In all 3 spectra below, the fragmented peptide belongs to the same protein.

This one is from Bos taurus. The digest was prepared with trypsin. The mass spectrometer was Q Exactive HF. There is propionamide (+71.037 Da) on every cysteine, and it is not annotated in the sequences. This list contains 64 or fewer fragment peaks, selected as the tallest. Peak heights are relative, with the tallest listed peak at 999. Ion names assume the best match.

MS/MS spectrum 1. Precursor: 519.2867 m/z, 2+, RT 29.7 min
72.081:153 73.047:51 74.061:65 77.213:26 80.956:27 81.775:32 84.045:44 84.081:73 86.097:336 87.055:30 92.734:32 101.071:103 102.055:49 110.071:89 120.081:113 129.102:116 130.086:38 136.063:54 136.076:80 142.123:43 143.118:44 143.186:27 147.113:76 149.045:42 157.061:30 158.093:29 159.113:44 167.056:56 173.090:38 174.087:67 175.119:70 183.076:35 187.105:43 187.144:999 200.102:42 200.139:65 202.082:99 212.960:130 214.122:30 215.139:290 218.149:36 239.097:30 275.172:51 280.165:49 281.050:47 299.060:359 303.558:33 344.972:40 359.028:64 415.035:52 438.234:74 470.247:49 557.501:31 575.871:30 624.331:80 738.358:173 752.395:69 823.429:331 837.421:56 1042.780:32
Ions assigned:
147.113: y(1)
218.149: y(2)
275.172: y(3)
438.234: y(4)
624.331: y(6)
752.395: y(7)
823.429: y(8)
215.139: b(2)
129.102: y(1)-H2O
130.086: y(1)-NH3
200.139: y(2)-H2O
74.061: a(1)
187.144: a(2)
159.113: internal-SV-CO
187.105: internal-SV
200.102: internal-AQ
72.081: imm V
84.045: imm Q-NH3
84.081: imm K-NH3
86.097: imm L/I
101.071: imm Q
136.076: imm Y
Best hit: TIAQSVYGAK
Match confidence: 0.99

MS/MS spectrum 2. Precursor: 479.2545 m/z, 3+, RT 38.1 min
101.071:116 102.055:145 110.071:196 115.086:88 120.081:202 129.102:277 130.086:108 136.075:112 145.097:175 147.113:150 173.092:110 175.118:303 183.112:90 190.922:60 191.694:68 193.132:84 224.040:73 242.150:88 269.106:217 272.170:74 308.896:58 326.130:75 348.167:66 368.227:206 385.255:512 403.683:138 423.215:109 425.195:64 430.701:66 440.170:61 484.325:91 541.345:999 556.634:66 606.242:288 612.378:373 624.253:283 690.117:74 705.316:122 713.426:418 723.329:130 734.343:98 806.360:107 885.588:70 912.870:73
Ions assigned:
175.118: y(1)
385.255: y(3)
193.132: y(3)++
484.325: y(4)
541.345: y(5)
612.378: y(6)
713.426: y(7)
269.106: b(2)
326.130: b(3)
440.170: b(5)
624.253: b(7)
723.329: b(8)
368.227: y(3)-NH3
606.242: b(7)-H2O
705.316: b(8)-H2O
806.360: b(9)-H2O
403.683: b(9)-H2O++
145.097: internal-TA-CO
173.092: internal-TA
110.071: imm H
Best hit: MHGGGPSVTAGVPLR
Match confidence: 0.99

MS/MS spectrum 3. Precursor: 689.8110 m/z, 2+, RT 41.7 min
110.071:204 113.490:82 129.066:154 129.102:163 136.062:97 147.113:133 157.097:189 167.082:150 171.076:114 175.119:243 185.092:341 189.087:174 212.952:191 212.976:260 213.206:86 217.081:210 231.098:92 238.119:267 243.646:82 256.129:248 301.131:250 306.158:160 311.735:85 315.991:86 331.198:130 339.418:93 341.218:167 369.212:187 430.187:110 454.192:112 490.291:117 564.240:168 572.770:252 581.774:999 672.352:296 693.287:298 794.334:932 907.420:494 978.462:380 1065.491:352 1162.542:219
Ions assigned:
175.119: y(1)
306.158: y(2)
564.240: y(4)
693.287: y(5)
794.334: y(6)
907.420: y(7)
978.462: y(8)
1065.491: y(9)
1162.542: y(10)
581.774: y(10)++
217.081: b(2)
572.770: y(10)-H2O++
454.192: b(5)-H2O
189.087: a(2)
157.097: internal-PS-CO
167.082: internal-PS-H2O
185.092: internal-PS
231.098: internal-TE
238.119: internal-PSA-H2O
256.129: internal-PSA
369.212: internal-PSAL
Best hit: TDPSALTEEEMR
Match confidence: 0.99

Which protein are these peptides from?
Monofunctional C1-tetrahydrofolate synthase, mitochondrial (MTHFD1L, Q0VCR7).

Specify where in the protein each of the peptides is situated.
TDPSALTEEEMR (545-556), MHGGGPSVTAGVPLR (746-760), TIAQSVYGAK (868-877).

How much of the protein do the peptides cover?
Coverage 4% (37/975 residues).